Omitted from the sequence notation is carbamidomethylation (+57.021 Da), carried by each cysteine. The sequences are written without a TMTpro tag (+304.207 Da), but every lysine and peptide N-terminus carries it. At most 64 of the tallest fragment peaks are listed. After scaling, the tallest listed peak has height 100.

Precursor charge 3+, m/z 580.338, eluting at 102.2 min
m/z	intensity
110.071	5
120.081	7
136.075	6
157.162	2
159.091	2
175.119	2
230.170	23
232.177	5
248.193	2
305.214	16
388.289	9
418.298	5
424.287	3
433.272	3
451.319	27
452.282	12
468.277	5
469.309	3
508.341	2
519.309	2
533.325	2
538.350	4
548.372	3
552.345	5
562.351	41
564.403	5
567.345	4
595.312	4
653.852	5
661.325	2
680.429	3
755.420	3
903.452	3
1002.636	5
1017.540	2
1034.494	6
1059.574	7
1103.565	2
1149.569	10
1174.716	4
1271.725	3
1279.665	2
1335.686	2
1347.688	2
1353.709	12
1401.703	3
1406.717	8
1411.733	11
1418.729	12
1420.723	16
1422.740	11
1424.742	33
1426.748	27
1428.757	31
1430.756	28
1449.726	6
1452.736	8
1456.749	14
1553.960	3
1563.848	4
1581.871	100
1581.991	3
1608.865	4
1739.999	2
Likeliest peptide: YVLPNFEVK with a sodium ion in place of a proton (+21.982 Da) (unlocalised) (prob. 0.35)
Measured neutral mass: 1737.992 Da
Fragment annotation: imm F 120.081; imm Y 136.075; cleaved tag 305.214; y1 451.319; b1 468.277; b2 567.345; b3 680.429; y6 1059.574; y8 1271.725

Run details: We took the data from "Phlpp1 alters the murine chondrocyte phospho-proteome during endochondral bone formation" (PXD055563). The specimen is from Mus musculus. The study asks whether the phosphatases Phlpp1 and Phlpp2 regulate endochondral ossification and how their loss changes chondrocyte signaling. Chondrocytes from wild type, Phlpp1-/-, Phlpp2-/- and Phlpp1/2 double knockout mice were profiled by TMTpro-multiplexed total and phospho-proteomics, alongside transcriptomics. Experimental condition: material: chondrocytes; extract: total protein (unenriched); fraction: 04. Digestion of the proteins employed trypsin. The instrument in this experiment was Orbitrap Fusion Lumos.